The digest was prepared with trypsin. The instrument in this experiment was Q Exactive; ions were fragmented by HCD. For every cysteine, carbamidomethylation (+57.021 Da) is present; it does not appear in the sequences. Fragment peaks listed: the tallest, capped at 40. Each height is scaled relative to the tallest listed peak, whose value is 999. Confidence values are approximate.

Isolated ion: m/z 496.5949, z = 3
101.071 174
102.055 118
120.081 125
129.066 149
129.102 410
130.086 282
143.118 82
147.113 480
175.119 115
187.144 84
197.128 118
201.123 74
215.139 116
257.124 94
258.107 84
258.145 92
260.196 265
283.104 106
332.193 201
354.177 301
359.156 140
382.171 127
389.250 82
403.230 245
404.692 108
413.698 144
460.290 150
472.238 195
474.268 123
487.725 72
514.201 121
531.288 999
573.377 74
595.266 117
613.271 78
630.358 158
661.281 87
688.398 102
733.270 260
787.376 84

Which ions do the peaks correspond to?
{"101.071": "Q immonium", "102.055": "E immonium", "129.066": "internal-GA", "129.102": "y1-H2O+", "130.086": "y1-NH3+", "147.113": "y1+", "187.144": "a2+", "197.128": "b2-H2O+", "201.123": "internal-IS", "215.139": "b2+", "257.124": "internal-AGQ", "258.107": "internal-EQ", "258.145": "y2-NH3+", "332.193": "y3+", "359.156": "internal-TEQ", "403.230": "y4+", "472.238": "b4+", "474.268": "y5+", "531.288": "y6+", "630.358": "y7+", "787.376": "b7+"}

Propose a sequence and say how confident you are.
* ITEQISDAVGAAGQK [0.99]

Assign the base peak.
The ion y6+ gives the peak at m/z 531.288; it corresponds to the last 6 residues (GAAGQK), charge 1+.

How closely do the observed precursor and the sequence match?
The deviation from the calculated m/z of 496.5949 is +0.1 ppm.